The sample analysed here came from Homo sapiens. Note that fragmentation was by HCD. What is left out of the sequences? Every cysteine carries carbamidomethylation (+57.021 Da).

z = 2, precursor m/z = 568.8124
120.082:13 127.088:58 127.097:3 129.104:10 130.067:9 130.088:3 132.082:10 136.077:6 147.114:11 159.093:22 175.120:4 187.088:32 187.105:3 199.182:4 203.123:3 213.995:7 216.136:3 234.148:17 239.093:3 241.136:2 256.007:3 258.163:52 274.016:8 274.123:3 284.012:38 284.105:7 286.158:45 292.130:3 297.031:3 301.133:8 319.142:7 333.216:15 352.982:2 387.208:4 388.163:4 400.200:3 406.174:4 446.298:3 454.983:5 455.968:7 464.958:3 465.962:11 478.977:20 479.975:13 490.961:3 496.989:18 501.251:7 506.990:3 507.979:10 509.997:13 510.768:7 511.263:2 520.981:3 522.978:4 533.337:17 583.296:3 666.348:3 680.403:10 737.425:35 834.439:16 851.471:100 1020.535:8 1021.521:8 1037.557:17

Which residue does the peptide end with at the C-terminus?
K (lysine).

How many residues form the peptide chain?
Residues: 10.

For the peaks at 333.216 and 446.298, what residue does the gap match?
Difference 113.082, in line with leucine or isoleucine (L/I) (residue mass 113.084).

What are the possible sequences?
VWNGFSIVSK [0.99]

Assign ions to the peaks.
120.082 -> imm F; 129.104 -> y1-H2O; 130.088 -> y1-NH3; 147.114 -> y1; 159.093 -> imm W; 216.136 -> y2-H2O; 234.148 -> y2; 258.163 -> a2; 274.123 -> int GFS-H2O; 286.158 -> b2; 292.130 -> int GFS; 301.133 -> int WN; 319.142 -> int NGF; 333.216 -> y3; 400.200 -> b3; 406.174 -> int NGFS; 446.298 -> y4; 510.768 -> y9-NH3 2+; 533.337 -> y5; 680.403 -> y6; 737.425 -> y7; 834.439 -> y8-NH3; 851.471 -> y8; 1020.535 -> y9-NH3; 1037.557 -> y9

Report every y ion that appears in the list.
y1, y2, y3, y4, y5, y6, y7, y8 and y9.

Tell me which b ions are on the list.
b2 and b3.

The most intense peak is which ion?
That's y8 at m/z 851.471, in other words the last 8 residues (NGFSIVSK), charge 1+.

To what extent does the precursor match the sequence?
Compared with the calculated m/z (568.8086), the error amounts to +6.7 ppm.